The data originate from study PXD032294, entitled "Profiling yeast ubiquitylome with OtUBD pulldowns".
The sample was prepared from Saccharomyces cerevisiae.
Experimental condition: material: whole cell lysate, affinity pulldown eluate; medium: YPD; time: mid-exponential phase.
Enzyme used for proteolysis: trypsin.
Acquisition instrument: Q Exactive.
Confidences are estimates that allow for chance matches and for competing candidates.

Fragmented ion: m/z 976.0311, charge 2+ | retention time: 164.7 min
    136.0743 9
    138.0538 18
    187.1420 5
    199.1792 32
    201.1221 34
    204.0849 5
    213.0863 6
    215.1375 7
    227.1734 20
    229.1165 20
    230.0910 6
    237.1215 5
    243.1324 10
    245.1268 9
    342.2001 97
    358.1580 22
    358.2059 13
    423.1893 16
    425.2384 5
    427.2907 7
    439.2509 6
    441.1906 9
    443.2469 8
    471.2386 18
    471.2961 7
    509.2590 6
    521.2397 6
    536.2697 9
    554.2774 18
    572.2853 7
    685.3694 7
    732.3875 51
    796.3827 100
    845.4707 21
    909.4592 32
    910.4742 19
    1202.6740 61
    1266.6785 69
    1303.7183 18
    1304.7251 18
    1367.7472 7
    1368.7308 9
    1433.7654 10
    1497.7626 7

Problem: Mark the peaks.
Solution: y3 (423.19) | y4 (536.27) | y6 (796.38) | y7 (909.46) | y10 (1266.68) | b2 (227.17) | b3 (342.20) | b6 (685.37) | y6-CH4SO (732.39) | y7-CH4SO (845.47) | y10-CH4SO (1202.67) | y11-CH4SO (1303.72) | y15-H2O^2+ (910.47) | a2 (199.18) | int LD-CO (201.12) | int IE-CO (215.14) | int LD (229.12) | int IE (243.13) | int PF (245.13) | int DIE (358.16) | int LDIE (471.24) | int PFIL (471.30) | int PYLM[Oxidation] (521.24) | imm(Y) (136.07) | y11-CH4SO isotope (1304.73)

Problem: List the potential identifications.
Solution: LLDIETPFILPYLM[Oxidation]EK
Match confidence: very high, 99%

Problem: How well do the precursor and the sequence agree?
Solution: We calculate m/z 976.0285, so the error is +2.7 ppm.

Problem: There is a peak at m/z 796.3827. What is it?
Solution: Assignment for m/z 796.3827: y6, i.e. the last 6 residues (PYLMEK), charge 1+.

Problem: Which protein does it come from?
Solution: Nucleoporin NUP170 (NUP170, P38181), residues 1174 to 1189.